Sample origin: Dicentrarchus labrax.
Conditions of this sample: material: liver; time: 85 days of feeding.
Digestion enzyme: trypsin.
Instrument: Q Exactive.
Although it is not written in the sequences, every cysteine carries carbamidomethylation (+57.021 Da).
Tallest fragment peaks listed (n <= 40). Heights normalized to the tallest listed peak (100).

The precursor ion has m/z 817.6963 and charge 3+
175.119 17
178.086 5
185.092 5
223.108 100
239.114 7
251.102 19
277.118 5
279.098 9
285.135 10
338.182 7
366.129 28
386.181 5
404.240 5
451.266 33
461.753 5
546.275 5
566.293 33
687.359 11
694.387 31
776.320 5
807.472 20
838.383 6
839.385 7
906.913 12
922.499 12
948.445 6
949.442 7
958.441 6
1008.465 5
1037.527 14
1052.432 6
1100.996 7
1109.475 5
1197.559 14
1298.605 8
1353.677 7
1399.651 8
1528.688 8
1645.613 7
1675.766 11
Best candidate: SYDATTHFETTCDDIKDIYR
How sure: very high
Modified residues: only the fixed ones | Molecular formula: C105H155N27O39S | Matched intensity: 85% | Bond coverage: 16 of 19 | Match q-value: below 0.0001 | Measured neutral mass: 2450.067 Da
Assignments:
175.119 17 y_1
178.086 5 unknown
185.092 5 unknown
223.108 100 a_2
239.114 7 internal TH
251.102 19 b_2
277.118 5 internal FE
279.098 9 internal YD
285.135 10 internal HF
338.182 7 y_2
366.129 28 b_3
386.181 5 internal THF
404.240 5 y_6++
451.266 33 y_3
461.753 5 y_7++
546.275 5 unknown
566.293 33 y_4
687.359 11 unknown
694.387 31 y_5
776.320 5 b_7
807.472 20 y_6
838.383 6 y_13++
839.385 7 unknown
906.913 12 y_14++
922.499 12 y_7
948.445 6 unknown
949.442 7 unknown
958.441 6 unknown
1008.465 5 unknown
1037.527 14 y_8
1052.432 6 b_9
1100.996 7 y_18++
1109.475 5 unknown
1197.559 14 y_9
1298.605 8 y_10
1353.677 7 unknown
1399.651 8 y_11
1528.688 8 y_12
1645.613 7 unknown
1675.766 11 y_13